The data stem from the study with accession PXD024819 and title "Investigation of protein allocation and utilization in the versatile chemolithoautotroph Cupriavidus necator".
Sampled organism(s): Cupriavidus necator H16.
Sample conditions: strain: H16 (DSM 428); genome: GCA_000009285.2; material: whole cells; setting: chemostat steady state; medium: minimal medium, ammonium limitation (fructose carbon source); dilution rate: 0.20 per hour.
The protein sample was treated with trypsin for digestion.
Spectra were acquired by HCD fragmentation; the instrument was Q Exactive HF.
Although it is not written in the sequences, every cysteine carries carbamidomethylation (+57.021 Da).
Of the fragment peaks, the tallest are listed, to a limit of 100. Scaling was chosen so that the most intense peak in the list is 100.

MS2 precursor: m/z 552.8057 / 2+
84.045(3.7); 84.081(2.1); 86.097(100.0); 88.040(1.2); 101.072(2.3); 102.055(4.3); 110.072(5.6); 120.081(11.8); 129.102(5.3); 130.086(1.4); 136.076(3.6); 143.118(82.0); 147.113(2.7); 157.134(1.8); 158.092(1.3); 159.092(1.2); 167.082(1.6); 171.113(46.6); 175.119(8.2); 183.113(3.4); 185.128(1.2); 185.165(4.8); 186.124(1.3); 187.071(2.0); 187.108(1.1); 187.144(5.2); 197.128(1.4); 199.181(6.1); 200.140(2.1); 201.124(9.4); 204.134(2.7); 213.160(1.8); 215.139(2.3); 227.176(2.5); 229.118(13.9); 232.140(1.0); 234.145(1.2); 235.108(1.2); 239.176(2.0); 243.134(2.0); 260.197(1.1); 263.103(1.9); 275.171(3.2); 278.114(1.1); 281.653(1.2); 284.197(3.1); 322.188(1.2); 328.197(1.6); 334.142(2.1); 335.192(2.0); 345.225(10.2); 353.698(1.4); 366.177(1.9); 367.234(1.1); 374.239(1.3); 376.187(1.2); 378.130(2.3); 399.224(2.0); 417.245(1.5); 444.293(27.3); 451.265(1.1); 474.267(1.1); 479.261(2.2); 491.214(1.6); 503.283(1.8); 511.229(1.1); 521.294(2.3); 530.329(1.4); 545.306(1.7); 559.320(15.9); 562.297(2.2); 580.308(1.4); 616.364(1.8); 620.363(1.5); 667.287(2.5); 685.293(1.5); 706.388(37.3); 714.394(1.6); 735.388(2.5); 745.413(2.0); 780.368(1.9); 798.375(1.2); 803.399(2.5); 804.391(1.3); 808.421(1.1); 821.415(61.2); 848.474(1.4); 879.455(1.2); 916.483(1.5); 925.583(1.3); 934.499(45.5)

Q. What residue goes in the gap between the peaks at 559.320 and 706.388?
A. That is a gap of 147.068, so it matches phenylalanine (F) (residue mass 147.068).

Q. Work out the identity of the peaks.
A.
ion	m/z
y1	175.119
y3	345.225
y4	444.293
y5	559.320
y6	706.388
y6(2+)	353.698
y7	821.415
y8	934.499
b2	171.113
b3	284.197
b4	399.224
y1-NH3	158.092
y3-NH3	328.197
y7-H2O	803.399
y7-NH3	804.391
y8-H2O	916.483
a2	143.118
int. VI-CO	185.165
int. ID-CO	201.124
int. VI	213.160
int. ID	229.118
int. DF-CO	235.108
int. DF	263.103
int. IDF	376.187
int. DFD	378.130
int. IDFD	491.214
immonium L/I	86.097
immonium D	88.040
immonium F	120.081

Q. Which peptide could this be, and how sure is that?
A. AVIDFDVGLR
Confidence: confident, 99%

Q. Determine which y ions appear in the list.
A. y1, y3, y4, y5, y6, y7 and y8.